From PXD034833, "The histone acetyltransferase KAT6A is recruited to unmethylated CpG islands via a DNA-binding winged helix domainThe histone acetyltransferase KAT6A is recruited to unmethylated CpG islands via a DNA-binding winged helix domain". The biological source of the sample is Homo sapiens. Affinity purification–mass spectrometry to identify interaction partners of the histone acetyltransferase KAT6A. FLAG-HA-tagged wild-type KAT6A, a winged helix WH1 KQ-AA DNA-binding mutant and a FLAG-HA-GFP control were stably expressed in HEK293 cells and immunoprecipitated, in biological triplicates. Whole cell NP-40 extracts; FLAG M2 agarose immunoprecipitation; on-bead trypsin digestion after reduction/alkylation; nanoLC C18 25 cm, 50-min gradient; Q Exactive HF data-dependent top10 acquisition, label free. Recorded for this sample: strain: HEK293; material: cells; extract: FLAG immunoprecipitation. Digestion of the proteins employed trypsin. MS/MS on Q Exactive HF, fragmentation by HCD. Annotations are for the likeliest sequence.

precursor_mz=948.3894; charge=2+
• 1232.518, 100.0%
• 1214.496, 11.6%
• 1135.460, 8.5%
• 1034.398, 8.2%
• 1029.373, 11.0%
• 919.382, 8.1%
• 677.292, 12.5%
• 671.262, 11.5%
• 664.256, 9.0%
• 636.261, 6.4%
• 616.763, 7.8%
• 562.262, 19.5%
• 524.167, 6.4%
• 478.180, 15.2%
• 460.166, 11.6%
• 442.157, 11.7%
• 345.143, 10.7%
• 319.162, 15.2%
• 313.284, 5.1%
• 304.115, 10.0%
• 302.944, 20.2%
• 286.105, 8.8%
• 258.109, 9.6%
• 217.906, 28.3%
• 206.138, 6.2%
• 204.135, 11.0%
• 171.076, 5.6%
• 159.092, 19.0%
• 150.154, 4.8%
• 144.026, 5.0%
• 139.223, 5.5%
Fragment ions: y2 at 204.135, y3 at 319.162, y5 at 562.262, y6 at 677.292, y8 at 919.382, y10 at 1135.460, y11 at 1232.518, y11(2+) at 616.763, b5 at 478.180, b6 at 664.256, y11-H2O at 1214.496, b3-H2O at 258.109, b4-H2O at 345.143, b5-H2O at 460.166, a6 at 636.261, internal TSD-H2O at 286.105, internal TSD at 304.115, internal PTDNQD at 671.262, W immonium at 159.092
First choice: SSTSDWPTDNQDGWDGK
Certainty: 0.99
Formula: C79H110N22O33
Precursor error: +1.9 ppm
Share of listed intensity explained: 72%
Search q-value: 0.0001
Protein match: Histone acetyltransferase KAT6A (KAT6A, Q92794)
Position in protein: 447-463
Species: Homo sapiens
Neutral mass: 1894.764 Da
Stretches of unproven order: S1-D5, T8-D9, N10-Q11, G13-W14, G16-K17